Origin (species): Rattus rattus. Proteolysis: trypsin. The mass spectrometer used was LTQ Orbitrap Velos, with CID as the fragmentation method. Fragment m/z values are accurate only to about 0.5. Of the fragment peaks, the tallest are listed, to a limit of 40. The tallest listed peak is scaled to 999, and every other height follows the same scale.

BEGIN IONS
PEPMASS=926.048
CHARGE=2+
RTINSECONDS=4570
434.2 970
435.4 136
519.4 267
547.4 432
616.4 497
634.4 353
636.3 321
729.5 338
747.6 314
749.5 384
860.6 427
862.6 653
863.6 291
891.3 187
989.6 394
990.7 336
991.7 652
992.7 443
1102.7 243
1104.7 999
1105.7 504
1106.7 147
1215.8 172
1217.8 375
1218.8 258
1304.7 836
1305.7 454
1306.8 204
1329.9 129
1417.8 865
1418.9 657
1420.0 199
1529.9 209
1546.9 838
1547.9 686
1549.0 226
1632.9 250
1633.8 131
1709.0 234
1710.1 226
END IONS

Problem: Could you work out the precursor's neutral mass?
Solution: Neutral mass: 1850.081 Da; formula: (m/z − 1.00728) × 2.

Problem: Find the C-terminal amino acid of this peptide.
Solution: R (arginine).

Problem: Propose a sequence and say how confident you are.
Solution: [iTRAQ8plex]-ELSILELLNTVFR (prob. 0.99)

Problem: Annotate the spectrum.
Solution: 434.2 [b1], 435.4 [b1 M+1], 519.4 [a2], 547.4 [b2], 616.4 [b3-H2O], 634.4 [b3], 636.3 [y5], 729.5 [b4-H2O], 747.6 [b4], 749.5 [y6], 860.6 [b5], 862.6 [y7], 863.6 [y7 M+1], 989.6 [b6], 991.7 [y8], 992.7 [y8 M+1], 1102.7 [b7], 1104.7 [y9], 1105.7 [y9 M+1], 1215.8 [b8], 1217.8 [y10], 1218.8 [y10 M+1], 1304.7 [y11], 1305.7 [y11 M+1], 1329.9 [b9], 1417.8 [y12], 1418.9 [y12 M+1], 1529.9 [b11]

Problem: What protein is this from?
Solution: Myb-binding protein 1A (Mybbp1a, O35821, Rattus norvegicus), residues 1081 to 1093.

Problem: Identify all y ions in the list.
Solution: y5, y6, y7, y8, y9, y10, y11 and y12.